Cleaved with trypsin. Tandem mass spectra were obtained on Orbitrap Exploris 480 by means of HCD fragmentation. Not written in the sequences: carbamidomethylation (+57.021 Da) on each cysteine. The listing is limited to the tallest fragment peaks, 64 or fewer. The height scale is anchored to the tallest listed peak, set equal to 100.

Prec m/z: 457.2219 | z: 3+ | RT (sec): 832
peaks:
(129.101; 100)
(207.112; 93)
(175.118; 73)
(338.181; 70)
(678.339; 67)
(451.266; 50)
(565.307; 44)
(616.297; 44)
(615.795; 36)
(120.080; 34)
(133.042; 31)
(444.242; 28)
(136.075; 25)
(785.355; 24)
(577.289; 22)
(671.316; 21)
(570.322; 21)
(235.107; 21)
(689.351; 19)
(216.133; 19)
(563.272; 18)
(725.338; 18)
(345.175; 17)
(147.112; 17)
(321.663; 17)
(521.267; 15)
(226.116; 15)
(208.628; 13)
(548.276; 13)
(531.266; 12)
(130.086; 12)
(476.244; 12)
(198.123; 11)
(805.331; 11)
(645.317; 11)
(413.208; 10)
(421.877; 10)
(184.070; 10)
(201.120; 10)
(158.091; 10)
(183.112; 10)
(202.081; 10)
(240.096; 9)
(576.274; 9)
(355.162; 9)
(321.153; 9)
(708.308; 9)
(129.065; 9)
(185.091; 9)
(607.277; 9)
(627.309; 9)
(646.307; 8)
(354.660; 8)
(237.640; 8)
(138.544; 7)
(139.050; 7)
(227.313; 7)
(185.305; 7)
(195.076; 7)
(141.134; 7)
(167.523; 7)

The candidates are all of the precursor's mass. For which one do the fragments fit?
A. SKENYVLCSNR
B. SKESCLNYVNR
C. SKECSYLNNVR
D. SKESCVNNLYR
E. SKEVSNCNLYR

SKEVSNCNLYR, labeled E. Matched b and y ions by option: 3 for A, 3 for B, 3 for C, 6 for D and 9 for E.

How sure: 0.98
Identified fragments: 175.118 y1, 338.181 y2, 451.266 y3, 565.307 y4, 725.338 y5, 216.133 b2, 345.175 b3, 444.242 b4, 645.317 b6, 158.091 y1-17, 321.153 y2-17, 548.276 y4-17, 708.308 y5-17, 354.660 y5-17^2, 198.123 b2-18, 627.309 b6-18, 133.042 Imm-C(cam), 136.075 Imm-Y